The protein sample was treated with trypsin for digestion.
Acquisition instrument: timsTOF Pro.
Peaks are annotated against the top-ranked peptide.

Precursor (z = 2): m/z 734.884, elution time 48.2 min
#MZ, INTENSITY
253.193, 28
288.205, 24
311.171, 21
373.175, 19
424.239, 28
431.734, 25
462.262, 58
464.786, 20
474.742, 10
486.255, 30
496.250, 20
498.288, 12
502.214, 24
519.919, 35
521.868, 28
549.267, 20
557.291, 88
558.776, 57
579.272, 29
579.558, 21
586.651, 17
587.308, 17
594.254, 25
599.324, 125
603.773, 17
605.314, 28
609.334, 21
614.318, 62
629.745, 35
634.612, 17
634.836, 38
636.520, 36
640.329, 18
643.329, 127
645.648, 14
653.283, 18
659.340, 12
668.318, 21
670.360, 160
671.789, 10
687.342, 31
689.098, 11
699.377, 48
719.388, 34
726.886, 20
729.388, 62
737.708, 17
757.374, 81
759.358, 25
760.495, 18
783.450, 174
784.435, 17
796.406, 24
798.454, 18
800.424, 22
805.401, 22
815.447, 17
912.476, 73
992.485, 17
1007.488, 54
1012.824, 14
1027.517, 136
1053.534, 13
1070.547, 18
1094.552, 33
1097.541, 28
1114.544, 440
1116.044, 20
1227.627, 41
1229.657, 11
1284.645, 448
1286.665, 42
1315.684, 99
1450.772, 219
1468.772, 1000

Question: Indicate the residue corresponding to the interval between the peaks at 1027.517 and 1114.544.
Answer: The spacing comes out at 87.027. That corresponds to serine (S), residue mass 87.032.

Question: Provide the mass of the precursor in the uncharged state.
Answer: The value is 1467.753 Da, the product of (m/z − 1.00728) and 2.

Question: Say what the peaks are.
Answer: 288.205: y2+; 462.262: y4+; 549.267: y10-NH3++; 557.291: b6+; 599.324: y5+; 605.314: y11-H2O++; 614.318: y11++; 668.318: b7-H2O+; 670.360: y6+; 699.377: y13++; 783.450: y7+; 912.476: y8+; 1027.517: y9+; 1094.552: b11+; 1097.541: y10-NH3+; 1114.544: y10+; 1227.627: y11+; 1284.645: y12+; 1468.772: parent+

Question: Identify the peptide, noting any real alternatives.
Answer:
1. ALGLSDELAHSSIR, probability 99%